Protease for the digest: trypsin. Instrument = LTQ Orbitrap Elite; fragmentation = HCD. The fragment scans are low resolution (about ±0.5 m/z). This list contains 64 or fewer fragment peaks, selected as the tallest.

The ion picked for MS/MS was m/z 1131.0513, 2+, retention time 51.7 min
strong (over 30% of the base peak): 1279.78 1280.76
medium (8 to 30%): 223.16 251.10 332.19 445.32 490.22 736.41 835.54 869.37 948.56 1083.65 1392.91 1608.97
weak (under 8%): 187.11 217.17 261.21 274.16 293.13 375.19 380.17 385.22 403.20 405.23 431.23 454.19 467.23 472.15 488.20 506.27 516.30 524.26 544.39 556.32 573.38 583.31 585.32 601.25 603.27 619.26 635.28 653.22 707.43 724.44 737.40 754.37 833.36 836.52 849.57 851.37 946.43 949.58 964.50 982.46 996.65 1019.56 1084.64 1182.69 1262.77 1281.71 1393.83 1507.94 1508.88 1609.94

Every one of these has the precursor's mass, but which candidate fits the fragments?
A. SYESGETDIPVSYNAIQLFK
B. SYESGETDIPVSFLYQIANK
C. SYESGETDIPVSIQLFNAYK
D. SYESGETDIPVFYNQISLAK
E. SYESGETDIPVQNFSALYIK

Selected: B, SYESGETDIPVSFLYQIANK.

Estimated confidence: near certain
Labelled peaks: 223.16: a2+ | 251.10: b2+ | 261.21: y2+ | 332.19: y3+ | 380.17: b3+ | 445.32: y4+ | 467.23: b4+ | 506.27: b5-H2O+ | 524.26: b5+ | 556.32: y5-NH3+ | 573.38: y5+ | 635.28: b6-H2O+ | 653.22: b6+ | 736.41: y6+ | 737.40: y6+ M+1 | 754.37: b7+ | 849.57: y7+ | 851.37: b8-H2O+ | 869.37: b8+ | 964.50: b9-H2O+ | 982.46: b9+ | 996.65: y8+ | 1083.65: y9+ | 1084.64: y9+ M+1 | 1182.69: y10+ | 1262.77: y11-NH3+ | 1279.78: y11+ | 1280.76: y11+ M+1 | 1392.91: y12+ | 1393.83: y12+ M+1 | 1507.94: y13+ | 1508.88: y13+ M+1 | 1608.97: y14+ | 1609.94: y14+ M+1